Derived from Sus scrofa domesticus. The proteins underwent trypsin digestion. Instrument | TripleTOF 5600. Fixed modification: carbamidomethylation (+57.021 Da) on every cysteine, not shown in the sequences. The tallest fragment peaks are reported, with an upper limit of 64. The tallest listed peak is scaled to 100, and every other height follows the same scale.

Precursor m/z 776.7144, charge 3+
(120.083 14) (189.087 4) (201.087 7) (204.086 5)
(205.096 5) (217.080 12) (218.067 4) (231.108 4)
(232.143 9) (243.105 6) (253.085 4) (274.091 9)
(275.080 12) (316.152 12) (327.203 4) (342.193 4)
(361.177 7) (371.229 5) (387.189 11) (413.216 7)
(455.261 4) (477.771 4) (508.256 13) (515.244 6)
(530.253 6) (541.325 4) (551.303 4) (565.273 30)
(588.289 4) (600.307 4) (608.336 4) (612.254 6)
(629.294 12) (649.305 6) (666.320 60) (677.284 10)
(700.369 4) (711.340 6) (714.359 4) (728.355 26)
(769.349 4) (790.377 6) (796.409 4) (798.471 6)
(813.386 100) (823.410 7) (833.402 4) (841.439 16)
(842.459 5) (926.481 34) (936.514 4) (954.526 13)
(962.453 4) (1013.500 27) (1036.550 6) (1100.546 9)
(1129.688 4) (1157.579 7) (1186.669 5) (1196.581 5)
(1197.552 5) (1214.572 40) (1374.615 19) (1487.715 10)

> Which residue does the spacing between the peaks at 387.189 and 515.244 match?
The step is 128.055; glutamine (Q) has residue mass 128.059 and matches it.

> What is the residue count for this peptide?
It contains 22 residues.

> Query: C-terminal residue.
Arginine, written R.

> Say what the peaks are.
232.143 -> y2+, 361.177 -> y3+, 508.256 -> y4+, 565.273 -> y5+, 666.320 -> y6+, 813.386 -> y7+, 926.481 -> y8+, 1013.500 -> y9+, 1100.546 -> y10+, 1157.579 -> y11+, 1214.572 -> y12+, 1374.615 -> y13+, 1487.715 -> y14+, 217.080 -> b2+, 316.152 -> b3+, 387.189 -> b4+, 515.244 -> b5+, 629.294 -> b6+, 728.355 -> b7+, 841.439 -> b8+, 954.526 -> b9+, 649.305 -> y6-NH3+, 1196.581 -> y12-H2O+, 1197.552 -> y12-NH3+, 612.254 -> b6-NH3+, 711.340 -> b7-NH3+, 936.514 -> b9-H2O+, 189.087 -> a2+, 205.096 -> internal-GF, 275.080 -> internal-CGG, 327.203 -> internal-NVL, 413.216 -> internal-VAQN, 455.261 -> internal-QNVL, 120.083 -> Imm-F

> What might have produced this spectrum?
TDVAQNVLLCGGSSLFTGFEGR, 0.99

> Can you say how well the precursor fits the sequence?
Error in ppm: -0.1 (calculated m/z 776.7145).

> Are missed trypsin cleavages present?
No missed cleavages.

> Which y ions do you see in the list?
y2, y3, y4, y5, y6, y7, y8, y9, y10, y11, y12, y13 and y14.